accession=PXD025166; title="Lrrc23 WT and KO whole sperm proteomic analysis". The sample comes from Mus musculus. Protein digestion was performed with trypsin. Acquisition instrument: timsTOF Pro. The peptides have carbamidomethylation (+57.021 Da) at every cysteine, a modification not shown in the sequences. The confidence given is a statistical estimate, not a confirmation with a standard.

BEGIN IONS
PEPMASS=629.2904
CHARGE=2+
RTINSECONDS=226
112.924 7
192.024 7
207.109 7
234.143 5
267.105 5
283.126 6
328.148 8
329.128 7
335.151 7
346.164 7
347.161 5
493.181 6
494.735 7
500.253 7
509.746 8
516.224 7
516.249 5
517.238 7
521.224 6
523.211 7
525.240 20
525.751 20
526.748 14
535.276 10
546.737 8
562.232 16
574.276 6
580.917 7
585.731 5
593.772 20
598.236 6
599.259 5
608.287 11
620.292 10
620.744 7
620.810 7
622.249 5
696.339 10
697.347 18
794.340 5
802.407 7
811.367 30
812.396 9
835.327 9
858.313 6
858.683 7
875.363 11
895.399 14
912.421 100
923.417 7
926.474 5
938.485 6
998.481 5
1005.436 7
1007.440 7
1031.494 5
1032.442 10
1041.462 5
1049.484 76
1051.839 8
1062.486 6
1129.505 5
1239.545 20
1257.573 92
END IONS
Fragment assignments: 696.34 -> y5+; 811.37 -> y6+ +D; 912.42 -> y7+ +T; 1049.48 -> y8+ +H; 525.24 -> y8++; 593.77 -> y9++ +H; 346.16 -> b3+ +AHH; 562.23 -> b5+ +TD; 794.34 -> y6-NH3+; 895.40 -> y7-NH3+; 1032.44 -> y8-NH3+; 516.25 -> y8-H2O++; 328.15 -> b3-H2O+; 620.29 -> precursor-H2O++; 1257.57 -> precursor+
Top hit: AHHTDCTFIR [confident]
Modifications: only the fixed ones | Monoisotopic mass: 1256.5720 Da | Precursor mass error: -4.6 ppm | Explained intensity: 53% | Cleavages seen: 5 of 9 | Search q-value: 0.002 | Organism: Mus musculus | Observed mass: 1256.566 Da | Specificity: one end was not made by the enzyme | Residues whose order the peaks leave open: C6-R10